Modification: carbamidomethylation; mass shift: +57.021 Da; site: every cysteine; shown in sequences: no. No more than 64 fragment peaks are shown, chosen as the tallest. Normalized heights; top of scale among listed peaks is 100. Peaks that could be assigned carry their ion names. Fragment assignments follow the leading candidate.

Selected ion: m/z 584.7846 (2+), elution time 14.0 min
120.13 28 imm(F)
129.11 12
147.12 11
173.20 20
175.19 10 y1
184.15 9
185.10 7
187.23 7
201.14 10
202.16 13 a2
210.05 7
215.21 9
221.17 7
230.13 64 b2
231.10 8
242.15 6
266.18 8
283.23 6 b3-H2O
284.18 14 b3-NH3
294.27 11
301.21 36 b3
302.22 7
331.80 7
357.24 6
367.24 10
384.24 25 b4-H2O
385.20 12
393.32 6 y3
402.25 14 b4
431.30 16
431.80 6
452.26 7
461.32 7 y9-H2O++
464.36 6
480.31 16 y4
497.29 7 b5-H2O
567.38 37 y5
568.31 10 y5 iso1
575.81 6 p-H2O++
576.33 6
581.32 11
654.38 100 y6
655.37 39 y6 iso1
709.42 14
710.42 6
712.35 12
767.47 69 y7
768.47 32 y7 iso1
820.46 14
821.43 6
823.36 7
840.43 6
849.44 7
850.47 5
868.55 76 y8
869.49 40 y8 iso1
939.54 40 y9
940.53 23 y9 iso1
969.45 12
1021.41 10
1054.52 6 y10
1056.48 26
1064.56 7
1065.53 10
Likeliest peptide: NDATLSSSAFR 99%
Mods: none
Molecular formula: C48H77N15O19
Matched intensity: 66%
Source protein: GTP cyclohydrolase 1 (folE, A9A529)
Protein's organism: Nitrosopumilus maritimus
Stretches of unproven order: A9-F10

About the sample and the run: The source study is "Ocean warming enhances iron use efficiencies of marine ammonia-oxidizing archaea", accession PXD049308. Sample source (organism): Nitrosopumilus maritimus SCM1. The study asks how growth temperature and iron availability interact to shape iron requirements and iron use efficiency in the marine ammonia-oxidizing archaeon Nitrosopumilus maritimus SCM1. Cultures were grown at 23, 27 and 32 °C under low-iron (250 nM) and high-iron (1.25 µM) conditions, and whole-cell proteomes were compared. The sample: strain: SCM1; material: whole cells; medium: trace metal clean medium with 1 mM ammonia. Protease for the digest: trypsin. Acquisition instrument: Orbitrap Fusion. The fragment scans are low resolution (about ±0.5 m/z).